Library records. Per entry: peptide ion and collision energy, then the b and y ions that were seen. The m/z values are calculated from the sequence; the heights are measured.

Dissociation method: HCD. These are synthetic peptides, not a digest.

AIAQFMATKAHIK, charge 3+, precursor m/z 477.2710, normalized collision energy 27
147.1128	3	y1
185.1284	12	b2
256.1656	1	b3
260.1969	2	y2
397.2558	1	y3
450.2602	2	y8 2+
468.2929	2	y4
523.7944	14	y9 2+
587.8237	8	y10 2+
596.3879	2	y5
623.3423	100	y11 2+
679.8843	4	y12 2+
697.4355	3	y6
768.4727	7	y7
899.5131	5	y8
1046.5815	9	y9

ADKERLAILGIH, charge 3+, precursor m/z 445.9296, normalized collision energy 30
156.0768	100	y1
187.0713	10	b2
220.1368	2	y4 2+
269.1608	7	y2
276.6788	2	y5 2+
300.6586	6	b5 2+
315.1663	1	b3
326.1823	18	y3
357.2007	6	b6 2+
392.7192	13	b7 2+
439.2664	23	y4
446.7900	6	y8 2+
449.2613	7	b8 2+
505.8033	2	b9 2+
511.3113	26	y9 2+
534.3140	6	b10 2+
552.3504	8	y5
575.3588	31	y10 2+
590.8561	2	b11 2+
600.3100	2	b5
623.3875	3	y6
632.8723	22	y11 2+
713.3940	5	b6
784.4312	7	b7
897.5153	4	b8
1067.6207	12	b10

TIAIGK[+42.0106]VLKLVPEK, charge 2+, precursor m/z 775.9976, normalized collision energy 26
147.1128	10	y1
215.1390	12	b2
276.1554	2	y2
286.1761	26	b3
373.2082	100	y3
399.2602	4	b4
472.2766	7	y4
483.8210	4	b9 2+
540.3630	1	b10 2+
576.8712	9	y10 2+
585.3607	6	y5
626.3872	4	b6
633.4132	17	y11 2+
668.9318	46	y12 2+
713.4556	8	y6
725.4556	9	b7
826.5397	10	y7
838.5397	2	b8
925.6081	11	y8
966.6346	4	b9
1079.7188	19	b10
1095.7136	5	y9
1152.7351	33	y10
1178.7871	85	b11
1265.8191	10	y11
1336.8562	12	y12
1404.8824	4	b13

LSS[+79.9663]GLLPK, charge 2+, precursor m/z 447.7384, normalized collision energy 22
147.1128	11	y1
201.1234	45	b2
244.1656	100	y2
357.2496	27	y3
368.1217	7	b3
391.1964	12	y7 2+
425.1432	3	b4
470.3337	3	y4
527.3552	19	y5
538.2272	17	b5
651.3113	17	b6
694.3535	66	y6
781.3856	100	y7

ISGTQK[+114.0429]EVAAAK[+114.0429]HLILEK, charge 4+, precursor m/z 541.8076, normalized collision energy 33
147.1128	48	y1
201.1234	69	b2
258.1448	20	b3
276.1554	28	y2
376.7369	10	y6 2+
389.2395	35	y3
487.2511	6	b5
497.8058	19	y7 2+
502.3235	16	y4
533.3244	37	y8 2+
568.8430	50	y9 2+
604.3615	100	y10 2+
615.4076	22	y5
630.3583	28	b16 3+
636.3618	26	y15 3+
653.8957	47	y11 2+
655.3690	26	y16 3+
684.3796	67	y17 3+
718.4170	47	y12 2+
729.3890	10	b6
752.4665	37	y6
839.4860	36	y13 2+
858.4316	15	b7
994.6044	10	y7
1065.6415	13	y8
1136.6786	9	y9
1207.7157	9	y10

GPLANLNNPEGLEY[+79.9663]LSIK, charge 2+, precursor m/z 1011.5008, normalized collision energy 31
147.1128	15	y1
155.0815	12	b2
260.1969	6	y2
268.1656	21	b3
347.2289	17	y3
453.2456	5	b5
460.3130	4	y4
566.3297	5	b6
703.3426	14	y5
794.4155	6	b8
832.3852	14	y6
1002.4907	29	y8
1228.5861	100	y10
1342.6290	19	y11
1456.6720	21	y12
1569.7560	5	y13
1683.7990	6	y14

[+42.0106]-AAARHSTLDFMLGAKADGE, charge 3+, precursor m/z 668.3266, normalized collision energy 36
148.0604	3	y1
185.0921	5	b2
205.0819	2	y2
256.1292	2	b3
275.1483	5	b5 2+
318.6642	7	b6 2+
369.1881	10	b7 2+
412.2303	8	b4
425.7301	3	b8 2+
483.2436	100	b9 2+
519.2409	12	y5
549.2892	9	b5
556.7778	15	b10 2+
590.2780	5	y6
622.2980	2	b11 2+
636.3212	4	b6
647.2995	21	y7
737.3689	6	b7
760.3835	12	y8
850.4530	2	b8
891.4241	4	y9
965.4799	23	b9
1038.4924	2	y10
1112.5483	4	b10
1243.5889	2	b11

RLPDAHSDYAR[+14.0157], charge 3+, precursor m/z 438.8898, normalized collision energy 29
189.1346	17	y1
260.1717	4	y2
270.1924	4	b2
345.6877	17	b6 2+
381.6801	31	y6 2+
389.2037	8	b7 2+
417.1987	28	y7 2+
423.2350	26	y3
446.7172	9	b8 2+
482.2722	100	b4
523.2385	4	y9 2+
528.2489	1	b9 2+
538.2620	23	y4
553.3093	65	b5
625.2940	94	y5
690.3682	1	b6
762.3529	5	y6
1045.4697	1	y9

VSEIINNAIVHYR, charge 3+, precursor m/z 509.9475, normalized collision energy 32
175.1190	16	y1
187.1077	33	b2
238.1242	4	y3 2+
287.6584	5	y4 2+
316.1503	15	b3
338.1823	29	y2
344.2005	3	y5 2+
379.7190	5	y6 2+
429.2344	7	b4
436.7405	9	y7 2+
475.2412	65	y3
493.7620	45	y8 2+
550.3040	45	y9 2+
574.3096	100	y4
606.8460	17	y10 2+
656.3614	3	b6
671.3673	10	y11 2+
687.3937	71	y5
714.8834	19	y12 2+
758.4308	37	y6
770.4043	3	b7
841.4414	2	b8
872.4737	40	y7
986.5167	74	y8
1099.6007	28	y9
1212.6848	3	y10

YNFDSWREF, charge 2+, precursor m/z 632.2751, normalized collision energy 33
166.0863	7	y1
278.1135	50	b2
451.2299	12	y3
637.3093	26	y4
724.3413	83	y5
839.3682	70	y6
969.4213	4	b7
986.4366	100	y7
1100.4796	31	y8